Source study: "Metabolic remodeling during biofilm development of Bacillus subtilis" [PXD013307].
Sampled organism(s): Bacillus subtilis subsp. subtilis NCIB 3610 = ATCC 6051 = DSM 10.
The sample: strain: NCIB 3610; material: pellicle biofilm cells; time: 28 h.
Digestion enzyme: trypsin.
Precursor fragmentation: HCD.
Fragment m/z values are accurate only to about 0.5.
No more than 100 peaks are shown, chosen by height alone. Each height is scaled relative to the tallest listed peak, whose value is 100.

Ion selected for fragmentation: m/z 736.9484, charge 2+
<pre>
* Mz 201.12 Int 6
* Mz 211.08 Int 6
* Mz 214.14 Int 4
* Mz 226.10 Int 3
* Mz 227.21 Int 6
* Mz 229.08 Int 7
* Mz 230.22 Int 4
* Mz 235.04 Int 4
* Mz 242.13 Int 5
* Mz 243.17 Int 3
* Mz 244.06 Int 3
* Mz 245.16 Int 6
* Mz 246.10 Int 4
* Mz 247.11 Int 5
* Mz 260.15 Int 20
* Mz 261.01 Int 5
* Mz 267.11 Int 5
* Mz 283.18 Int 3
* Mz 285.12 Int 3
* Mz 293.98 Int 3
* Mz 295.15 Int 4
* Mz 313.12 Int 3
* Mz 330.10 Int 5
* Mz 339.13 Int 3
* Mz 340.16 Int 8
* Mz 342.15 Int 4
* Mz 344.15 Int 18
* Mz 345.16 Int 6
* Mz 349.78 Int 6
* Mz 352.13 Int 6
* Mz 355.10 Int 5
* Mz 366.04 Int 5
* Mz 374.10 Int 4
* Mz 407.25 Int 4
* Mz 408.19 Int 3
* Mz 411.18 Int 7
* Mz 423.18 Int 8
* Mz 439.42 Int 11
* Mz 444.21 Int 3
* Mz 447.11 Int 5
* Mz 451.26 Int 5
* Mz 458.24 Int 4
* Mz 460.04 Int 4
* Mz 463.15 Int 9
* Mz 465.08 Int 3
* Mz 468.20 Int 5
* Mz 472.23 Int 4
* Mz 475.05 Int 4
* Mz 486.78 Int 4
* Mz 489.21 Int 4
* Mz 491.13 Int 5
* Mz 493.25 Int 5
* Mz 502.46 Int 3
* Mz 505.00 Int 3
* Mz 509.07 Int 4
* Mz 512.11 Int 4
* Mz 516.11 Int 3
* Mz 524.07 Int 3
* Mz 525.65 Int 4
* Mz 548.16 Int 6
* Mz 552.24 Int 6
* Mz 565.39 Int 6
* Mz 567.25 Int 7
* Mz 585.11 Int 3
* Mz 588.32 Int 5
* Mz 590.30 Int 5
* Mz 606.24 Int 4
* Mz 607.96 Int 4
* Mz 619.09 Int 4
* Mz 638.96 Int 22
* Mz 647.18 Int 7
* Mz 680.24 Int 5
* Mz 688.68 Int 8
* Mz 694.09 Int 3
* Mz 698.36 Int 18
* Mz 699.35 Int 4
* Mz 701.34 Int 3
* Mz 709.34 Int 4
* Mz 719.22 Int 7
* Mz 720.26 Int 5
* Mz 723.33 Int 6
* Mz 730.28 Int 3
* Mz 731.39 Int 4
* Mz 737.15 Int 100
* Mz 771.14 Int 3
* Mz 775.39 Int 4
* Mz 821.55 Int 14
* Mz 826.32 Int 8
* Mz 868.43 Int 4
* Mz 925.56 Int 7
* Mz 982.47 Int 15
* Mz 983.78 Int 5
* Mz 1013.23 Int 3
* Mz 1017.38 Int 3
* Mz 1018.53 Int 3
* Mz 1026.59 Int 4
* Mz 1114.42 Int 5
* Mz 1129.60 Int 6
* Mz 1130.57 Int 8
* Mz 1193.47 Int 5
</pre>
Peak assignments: 260.15 [y2]; 472.23 [y4]; 698.36 [y6]; 349.78 [y6++]; 826.32 [y7]; 925.56 [y8]; 982.47 [y9]; 1129.60 [y10]; 565.39 [y10++]; 638.96 [y11++]; 688.68 [y12++]; 344.15 [b3]; 491.13 [b4]; 548.16 [b5]; 647.18 [b6]; 775.39 [b7]; 242.13 [y2-H2O]; 342.15 [y3-NH3]; 699.35 [y6 13C]
Peptide: PVFFGVKPELVLK
Match probability: 99%
Monoisotopic mass: 1471.8803 Da; Precursor error: +1.3 ppm; Matched intensity: 26%; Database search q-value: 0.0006; From protein: Urease subunit alpha (ureC, P77837); Location: 439-451; Taxon: Bacillus subtilis; Neutral mass: 1471.882 Da; Termini: one end was not made by the enzyme